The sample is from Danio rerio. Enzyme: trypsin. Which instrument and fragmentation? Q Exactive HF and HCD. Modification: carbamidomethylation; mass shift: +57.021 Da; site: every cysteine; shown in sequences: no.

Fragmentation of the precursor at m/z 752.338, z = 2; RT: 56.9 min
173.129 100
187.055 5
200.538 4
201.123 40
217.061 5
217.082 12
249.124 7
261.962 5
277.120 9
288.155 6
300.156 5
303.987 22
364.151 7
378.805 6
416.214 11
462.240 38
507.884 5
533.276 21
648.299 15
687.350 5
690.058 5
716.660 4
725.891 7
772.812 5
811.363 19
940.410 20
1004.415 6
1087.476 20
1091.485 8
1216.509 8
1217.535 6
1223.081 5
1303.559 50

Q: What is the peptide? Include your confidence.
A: TVSEFEYDAPSMK (near certain, 99%)

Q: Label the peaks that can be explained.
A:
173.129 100 a2
187.055 5 unassigned
200.538 4 unassigned
201.123 40 b2
217.061 5 unassigned
217.082 12 internal-SE
249.124 7 internal-EF-28
261.962 5 unassigned
277.120 9 internal-EF
288.155 6 b3
300.156 5 unassigned
303.987 22 unassigned
364.151 7 internal-SEF
378.805 6 unassigned
416.214 11 unassigned
462.240 38 y4
507.884 5 unassigned
533.276 21 y5
648.299 15 y6
687.350 5 unassigned
690.058 5 unassigned
716.660 4 unassigned
725.891 7 unassigned
772.812 5 unassigned
811.363 19 y7
940.410 20 y8
1004.415 6 unassigned
1087.476 20 y9
1091.485 8 unassigned
1216.509 8 y10
1217.535 6 unassigned
1223.081 5 unassigned
1303.559 50 y11

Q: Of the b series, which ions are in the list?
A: b2 and b3.

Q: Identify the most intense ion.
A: The identity of the m/z 173.129 peak is a2: the first 2 residues (TV), charge 1+, minus CO.

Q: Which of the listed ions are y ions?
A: y4, y5, y6, y7, y8, y9, y10 and y11.